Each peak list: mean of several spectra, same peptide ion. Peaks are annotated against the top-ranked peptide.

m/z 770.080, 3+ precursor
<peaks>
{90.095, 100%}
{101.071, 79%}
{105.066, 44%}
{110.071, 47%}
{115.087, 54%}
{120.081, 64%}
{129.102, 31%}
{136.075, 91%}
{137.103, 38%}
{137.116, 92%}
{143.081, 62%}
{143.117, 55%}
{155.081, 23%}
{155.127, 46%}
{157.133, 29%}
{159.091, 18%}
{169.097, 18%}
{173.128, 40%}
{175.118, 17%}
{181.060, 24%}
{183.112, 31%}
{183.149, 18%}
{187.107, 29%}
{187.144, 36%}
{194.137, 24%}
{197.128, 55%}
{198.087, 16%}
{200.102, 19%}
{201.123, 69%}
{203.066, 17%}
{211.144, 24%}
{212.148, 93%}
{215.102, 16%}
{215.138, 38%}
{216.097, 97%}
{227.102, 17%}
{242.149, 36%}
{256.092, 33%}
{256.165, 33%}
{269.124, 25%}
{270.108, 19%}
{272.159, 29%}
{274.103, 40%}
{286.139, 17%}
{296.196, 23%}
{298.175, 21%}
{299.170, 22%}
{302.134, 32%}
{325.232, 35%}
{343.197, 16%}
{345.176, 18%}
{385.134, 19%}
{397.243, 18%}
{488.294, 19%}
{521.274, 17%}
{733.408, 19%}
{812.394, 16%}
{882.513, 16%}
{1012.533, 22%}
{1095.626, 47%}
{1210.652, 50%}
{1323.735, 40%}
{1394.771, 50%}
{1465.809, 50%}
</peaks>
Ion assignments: 155.127 [y1] | 212.148 [y2] | 325.232 [y3] | 488.294 [y4] | 882.513 [y7] | 1095.626 [y9] | 1210.652 [y10] | 1323.735 [y11] | 1394.771 [y12] | 1465.809 [y13] | 733.408 [y13++] | 143.081 [b2] | 256.165 [b3] | 343.197 [b4] | 137.116 [y1-H2O] | 194.137 [y2-H2O] | 115.087 [a2] | 242.149 [internal VAA] | 256.092 [internal ASD-H2O] | 272.159 [internal AIS] | 274.103 [internal ASD] | 286.139 [internal DVA] | 302.134 [internal SDV] | 101.071 [Q immonium] | 136.075 [Y immonium]
Hits:
1. AAISQASDVAALDNVR[+10.0083]VEYLGK[+8.0142] 99%
Mods: a heavy SILAC label on R16 and a heavy SILAC label on K22; Elemental formula: C87[13C]12H164N22[15N]6O34; Theoretical neutral mass: 2307.2189 Da; Intensity explained: 47%; Protein's organism: Escherichia coli; Stretches of unproven order: Q5-V9, N14-V15, R16-E18

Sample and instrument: Species: Escherichia coli. The peptide ions were fragmented by HCD.